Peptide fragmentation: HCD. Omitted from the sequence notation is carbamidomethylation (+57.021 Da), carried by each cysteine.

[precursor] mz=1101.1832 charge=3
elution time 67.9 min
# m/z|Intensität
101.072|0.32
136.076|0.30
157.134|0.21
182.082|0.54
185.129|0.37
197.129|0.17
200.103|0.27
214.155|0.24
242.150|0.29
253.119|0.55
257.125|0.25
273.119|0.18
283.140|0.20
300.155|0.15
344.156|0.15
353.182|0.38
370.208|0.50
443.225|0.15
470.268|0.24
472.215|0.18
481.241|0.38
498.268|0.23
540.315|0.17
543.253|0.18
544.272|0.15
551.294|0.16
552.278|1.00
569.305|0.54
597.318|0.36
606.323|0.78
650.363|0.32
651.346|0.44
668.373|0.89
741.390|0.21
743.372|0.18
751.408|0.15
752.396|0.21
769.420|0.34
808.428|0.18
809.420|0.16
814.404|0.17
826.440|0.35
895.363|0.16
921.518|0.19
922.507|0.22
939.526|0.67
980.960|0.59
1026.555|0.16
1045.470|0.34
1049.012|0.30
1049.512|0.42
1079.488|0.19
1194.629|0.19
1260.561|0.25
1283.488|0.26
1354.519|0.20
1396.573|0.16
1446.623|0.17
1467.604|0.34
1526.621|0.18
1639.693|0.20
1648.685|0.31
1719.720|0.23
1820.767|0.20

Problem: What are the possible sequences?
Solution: QLQQAVTGISNAAQATASDDASQHQGGGGGELAY, firm

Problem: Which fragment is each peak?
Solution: a1 101.072 | immonium Y 136.076 | internal-LA-CO 157.134 | y1 182.082 | internal-LA 185.129 | internal-QA 200.103 | a2 214.155 | b2 242.150 | y2 253.119 | internal-QQ 257.125 | internal-SNA 273.119 | internal-GEL 300.155 | internal-SNAA 344.156 | b3-NH3 353.182 | b3 370.208 | b4-NH3 481.241 | b4 498.268 | b5-H2O 551.294 | b5-NH3 552.278 | b5 569.305 | b6-H2O 650.363 | b6-NH3 651.346 | b6 668.373 | b7-H2O 751.408 | b7-NH3 752.396 | b7 769.420 | b8-H2O 808.428 | b8-NH3 809.420 | b8 826.440 | b9-H2O 921.518 | b9-NH3 922.507 | b9 939.526 | b10 1026.555 | y11 1045.470 | y13 1260.561 | y15 1446.623 | y17 1648.685 | y18 1719.720 | y19 1820.767